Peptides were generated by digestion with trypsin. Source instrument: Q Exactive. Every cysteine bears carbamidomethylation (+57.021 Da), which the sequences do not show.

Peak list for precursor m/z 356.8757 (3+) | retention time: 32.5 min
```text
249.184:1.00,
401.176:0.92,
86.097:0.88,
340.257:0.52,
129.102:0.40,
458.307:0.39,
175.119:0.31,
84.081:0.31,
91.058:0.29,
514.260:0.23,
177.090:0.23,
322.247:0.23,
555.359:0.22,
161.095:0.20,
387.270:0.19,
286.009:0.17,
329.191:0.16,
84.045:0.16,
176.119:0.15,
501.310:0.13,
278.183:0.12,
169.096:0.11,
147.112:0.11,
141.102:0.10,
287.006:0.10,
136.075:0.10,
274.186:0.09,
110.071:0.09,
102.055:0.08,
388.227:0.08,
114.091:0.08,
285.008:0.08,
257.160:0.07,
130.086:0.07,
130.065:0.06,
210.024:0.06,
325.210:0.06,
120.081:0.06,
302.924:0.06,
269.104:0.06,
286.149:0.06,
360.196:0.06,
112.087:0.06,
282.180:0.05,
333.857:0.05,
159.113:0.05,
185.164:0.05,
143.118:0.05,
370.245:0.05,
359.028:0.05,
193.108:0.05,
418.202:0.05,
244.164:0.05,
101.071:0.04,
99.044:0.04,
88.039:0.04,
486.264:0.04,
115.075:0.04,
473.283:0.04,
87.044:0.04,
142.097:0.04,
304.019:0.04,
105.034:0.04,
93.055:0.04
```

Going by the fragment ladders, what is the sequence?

A neutral mass of 1067.605 Da follows from the precursor at m/z 356.8757 with charge 3+.

Here is the y series, read from the C-terminus and starting from water plus a proton (19.018):
y1 175.119: +156.101 = R
y2 274.186: +99.067 = V
y3 387.270: +113.084 = L/I
y4 458.307: +71.037 = A
y5 555.359: +97.052 = P
Remainder from the last y ion to MH+: 513.25 = a stretch that the mass alone does not identify

b series from the N-terminal end, starting value H+ (1.007):
b2 286.149: +285.142 = a gap that could be E + R, or V + W
b3 401.176: +115.027 = D
b4 514.260: +113.084 = L/I

So far the sequence reads (285.142 Da)DLPALVR, with masses in place of the unread parts. I and L are not distinguished.

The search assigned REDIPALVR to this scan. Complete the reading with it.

RE accounts for the 285.142 gap (calc. 285.144).
Its calculated mass is 1067.609 Da, and the precursor gives 1067.605.

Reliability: confident
Assignments:
  84.05 E-H2O immonium
  86.10 L/I immonium
  88.04 D immonium
  102.06 E immonium
  112.09 R-NH3 immonium
  175.12 y1
  257.16 y2-NH3
  274.19 y2
  278.18 y5++
  282.18 int. IPA
  286.15 b2
  370.25 y3-NH3
  387.27 y3
  401.18 b3
  458.31 y4
  486.26 a4
  514.26 b4
  555.36 y5